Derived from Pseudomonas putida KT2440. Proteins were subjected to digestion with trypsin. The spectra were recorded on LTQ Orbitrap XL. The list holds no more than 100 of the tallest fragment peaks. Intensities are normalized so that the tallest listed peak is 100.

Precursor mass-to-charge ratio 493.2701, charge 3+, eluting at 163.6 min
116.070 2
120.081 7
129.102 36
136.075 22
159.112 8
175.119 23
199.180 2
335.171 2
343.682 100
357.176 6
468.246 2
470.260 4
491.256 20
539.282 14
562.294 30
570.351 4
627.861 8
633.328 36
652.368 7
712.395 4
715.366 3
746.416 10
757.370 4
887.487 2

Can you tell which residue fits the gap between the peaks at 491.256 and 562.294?
The match is alanine (A): gap 71.038, residue mass 71.037.

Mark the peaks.
imm. Y 136.075
y1 175.119
b3 357.176
b4 470.260
y4 491.256
y5 562.294
b5 633.328
b6-NH3 715.366
y7 746.416

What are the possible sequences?
LENLYVLAASQTR [0.99]
Probable second peptide in the scan: KVGEALNLLAFSSK [z=3] - y4 468.246, y5 539.282, y6 652.368, b7 712.395